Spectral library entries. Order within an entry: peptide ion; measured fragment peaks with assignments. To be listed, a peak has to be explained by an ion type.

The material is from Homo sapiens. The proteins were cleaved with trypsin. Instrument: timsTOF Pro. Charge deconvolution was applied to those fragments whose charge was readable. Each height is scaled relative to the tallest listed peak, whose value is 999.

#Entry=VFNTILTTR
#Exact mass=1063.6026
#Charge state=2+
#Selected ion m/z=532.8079
#mz,Abundance,annotation
259.135,71,y2-NH3
377.210,92,y3
472.292,39,y4-H2O
490.297,274,y4
603.379,145,y5
704.432,245,y6
800.458,83,y7-H2O
801.448,73,y7-NH3
818.474,999,y7
948.510,37,y8-NH3
965.545,41,y8
Assignment confidence: 99%

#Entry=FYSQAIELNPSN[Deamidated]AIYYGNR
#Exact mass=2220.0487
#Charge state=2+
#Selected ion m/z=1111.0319
#mz,Abundance,annotation
287.133,351,internal SQA
346.184,511,y3
597.266,621,b5
672.312,839,y5
692.345,321,b6-H2O
839.395,999,b7
856.421,263,y7
934.464,352,b8-H2O
952.482,422,b8
955.965,265,y17++
971.458,478,y8
1066.519,600,b9
1155.542,620,y10
1269.586,290,y11
Assignment confidence: 98%

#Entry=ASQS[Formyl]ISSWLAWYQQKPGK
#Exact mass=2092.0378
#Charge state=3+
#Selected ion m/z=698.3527
#mz,Abundance,annotation
301.189,91,y3
402.162,406,b4
685.405,213,y6
746.392,111,y12++
846.454,282,y14++
848.461,321,y7
903.966,703,y15++
1011.515,269,y17++
1034.541,145,y8
1105.587,403,y9
1578.811,999,y13
1916.968,615,y16-H2O
Assignment confidence: 90%

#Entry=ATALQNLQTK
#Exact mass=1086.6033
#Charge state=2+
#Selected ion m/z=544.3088
#mz,Abundance,annotation
244.128,37,b3
357.196,62,y6-H2O++
358.210,68,y3-H2O
376.218,39,y3
422.747,36,y7++
489.299,121,y4
508.786,49,y9++
535.305,183,precursor-H2O++
603.346,492,y5
694.388,39,b7-H2O
714.385,268,y6-NH3
731.403,999,y6
844.488,456,y7
915.518,190,y8
998.556,73,y9-H2O
Assignment confidence: 99%